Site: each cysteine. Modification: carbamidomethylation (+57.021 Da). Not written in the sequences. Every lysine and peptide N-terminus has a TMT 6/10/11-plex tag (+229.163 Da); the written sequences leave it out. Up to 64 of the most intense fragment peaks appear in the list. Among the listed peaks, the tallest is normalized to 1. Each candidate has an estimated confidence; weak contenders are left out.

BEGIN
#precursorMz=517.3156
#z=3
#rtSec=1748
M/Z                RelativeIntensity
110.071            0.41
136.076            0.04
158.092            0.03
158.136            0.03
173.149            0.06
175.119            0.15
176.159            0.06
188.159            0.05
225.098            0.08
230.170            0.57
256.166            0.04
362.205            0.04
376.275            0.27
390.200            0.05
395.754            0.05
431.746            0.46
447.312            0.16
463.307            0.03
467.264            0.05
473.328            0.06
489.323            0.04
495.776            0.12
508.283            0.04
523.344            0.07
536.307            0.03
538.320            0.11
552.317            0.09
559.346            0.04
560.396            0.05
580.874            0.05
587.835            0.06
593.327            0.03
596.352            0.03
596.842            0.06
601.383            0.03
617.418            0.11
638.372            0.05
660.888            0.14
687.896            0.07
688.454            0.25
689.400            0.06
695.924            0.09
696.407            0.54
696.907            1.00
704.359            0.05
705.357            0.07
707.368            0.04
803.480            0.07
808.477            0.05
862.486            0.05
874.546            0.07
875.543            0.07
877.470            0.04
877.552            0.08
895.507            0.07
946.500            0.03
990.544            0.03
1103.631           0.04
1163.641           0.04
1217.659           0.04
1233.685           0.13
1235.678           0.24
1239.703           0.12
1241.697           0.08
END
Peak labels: y1 376.275, y2 447.312, y3 560.396, y4 617.418, y5 688.454, y6 803.480, y7^2 580.874, b1 390.200, b3 862.486, b3^2 431.746, b4^2 467.264, b5 990.544, b5^2 495.776, b6 1103.631, b6^2 552.317, b7^2 587.835, a1 362.205, tag ion 230.170
Candidate: CKDAGLAK
Conf.: very strong, 99%
PTMs: only the fixed ones
Calculated mass: 1548.9266 Da
Matched intensity: 35%
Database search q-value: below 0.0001
Order not fixed by the main ion series: none

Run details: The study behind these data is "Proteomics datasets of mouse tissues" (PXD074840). The sample derives from Mus musculus. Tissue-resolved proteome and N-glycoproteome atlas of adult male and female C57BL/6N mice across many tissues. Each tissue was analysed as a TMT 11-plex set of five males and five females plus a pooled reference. Conditions of this sample: strain: C57BL/6N; sex: male and female mixed in TMT set. The protease used was trypsin. Fragmentation was carried out by HCD, with Orbitrap Exploris 240 as the instrument.